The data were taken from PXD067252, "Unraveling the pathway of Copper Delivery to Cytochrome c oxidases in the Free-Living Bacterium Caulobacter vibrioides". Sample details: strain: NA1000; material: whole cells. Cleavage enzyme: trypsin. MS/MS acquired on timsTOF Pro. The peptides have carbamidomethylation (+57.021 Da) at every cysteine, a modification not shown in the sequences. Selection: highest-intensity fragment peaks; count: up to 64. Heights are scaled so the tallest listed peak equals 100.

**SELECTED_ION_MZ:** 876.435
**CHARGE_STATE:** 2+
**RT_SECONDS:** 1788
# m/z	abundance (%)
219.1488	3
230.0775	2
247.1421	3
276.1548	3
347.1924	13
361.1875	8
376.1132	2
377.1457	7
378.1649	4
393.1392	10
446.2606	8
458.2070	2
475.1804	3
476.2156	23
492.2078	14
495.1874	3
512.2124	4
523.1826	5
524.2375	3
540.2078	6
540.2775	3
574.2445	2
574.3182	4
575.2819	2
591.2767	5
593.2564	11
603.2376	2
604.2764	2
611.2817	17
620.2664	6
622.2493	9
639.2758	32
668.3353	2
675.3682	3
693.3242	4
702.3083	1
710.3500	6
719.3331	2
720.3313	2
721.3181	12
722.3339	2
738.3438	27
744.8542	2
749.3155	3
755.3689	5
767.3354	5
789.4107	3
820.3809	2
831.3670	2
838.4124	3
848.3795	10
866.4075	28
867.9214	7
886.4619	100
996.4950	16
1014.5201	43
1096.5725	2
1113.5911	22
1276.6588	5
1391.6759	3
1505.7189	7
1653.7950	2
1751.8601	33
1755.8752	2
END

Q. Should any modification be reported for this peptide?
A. No, none to report.

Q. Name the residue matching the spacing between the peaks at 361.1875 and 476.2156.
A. The residue matching the gap of 115.0281 is aspartate (D), residue mass 115.0269.

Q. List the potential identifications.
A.
* VFNDYVQPNTQVAEK | 0.99

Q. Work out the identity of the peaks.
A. 219.1488: a2; 230.0775: int(ND); 247.1421: b2; 276.1548: y2; 347.1924: y3; 361.1875: b3; 377.1457: int(FND); 378.1649: int(DYV); 393.1392: int(NDY); 446.2606: y4; 458.2070: b4-18; 476.2156: b4; 492.2078: int(NDYV); 540.2078: int(FNDY); 540.2775: int(PNTQV); 574.3182: y5; 611.2817: a5; 622.2493: b5-17; 639.2758: b5; 675.3682: y6; 710.3500: a6; 720.3313: b6-18; 721.3181: b6-17; 738.3438: b6; 744.8542: y13-17^2; 789.4107: y7; 838.4124: a7; 866.4075: b7; 867.9214: prec-17^2; 886.4619: y8; 1014.5201: y9; 1096.5725: y10-17; 1113.5911: y10; 1276.6588: y11; 1391.6759: y12; 1505.7189: y13; 1751.8601: prec

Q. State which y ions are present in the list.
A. y2, y3, y4, y5, y6, y7, y8, y9, y10, y11, y12 and y13.

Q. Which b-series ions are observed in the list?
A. b2, b3, b4, b5, b6 and b7.

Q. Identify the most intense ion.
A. The ion at m/z 886.4619 is y8, corresponding to the last 8 residues (PNTQVAEK), charge 1+.